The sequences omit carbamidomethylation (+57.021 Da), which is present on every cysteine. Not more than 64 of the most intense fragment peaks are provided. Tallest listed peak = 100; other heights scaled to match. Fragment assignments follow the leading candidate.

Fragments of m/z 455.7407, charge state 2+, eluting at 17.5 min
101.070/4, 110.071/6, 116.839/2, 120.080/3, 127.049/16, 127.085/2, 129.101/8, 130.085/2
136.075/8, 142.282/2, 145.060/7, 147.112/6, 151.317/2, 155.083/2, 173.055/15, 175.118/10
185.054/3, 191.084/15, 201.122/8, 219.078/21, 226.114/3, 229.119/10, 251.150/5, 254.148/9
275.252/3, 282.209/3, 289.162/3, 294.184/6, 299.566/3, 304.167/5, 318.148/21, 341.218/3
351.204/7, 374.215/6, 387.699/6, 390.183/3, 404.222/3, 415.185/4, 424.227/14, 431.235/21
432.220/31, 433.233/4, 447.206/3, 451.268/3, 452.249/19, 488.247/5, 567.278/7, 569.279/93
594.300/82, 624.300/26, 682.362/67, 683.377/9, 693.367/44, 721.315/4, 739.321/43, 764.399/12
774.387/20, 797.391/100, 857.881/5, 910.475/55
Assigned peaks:
175.118  y1 +R
304.167  y2 +E
432.220  y3 +Q
569.279  y4 +H
682.362  y5 +L
797.391  y6 +D
229.119  b2 +ID
201.122  a2
910.475  precursor
101.070  Imm-Q
110.071  Imm-H
Possible identities: {"IDLHQER": "99%"}
Formula: C38H63N13O13; Precursor error: +0.0 ppm; Backbone bonds with an ion: 6 of 6; Measured neutral mass: 909.467 Da
Likely also present: GDDGDTGFK, 2+, precursor 456.19. Ions: y1 147.112, b2 173.055, y2 294.184, y3 351.204, y4 452.249, y5 567.278, y6 624.300, y7 739.321

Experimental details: The biological source of the sample is Drosophila melanogaster. Experimental condition: strain: S2 cells; material: nuclear extract; extract: immunoprecipitation eluate. Peptides were generated by digestion with trypsin. Acquisition instrument: Orbitrap Fusion Lumos.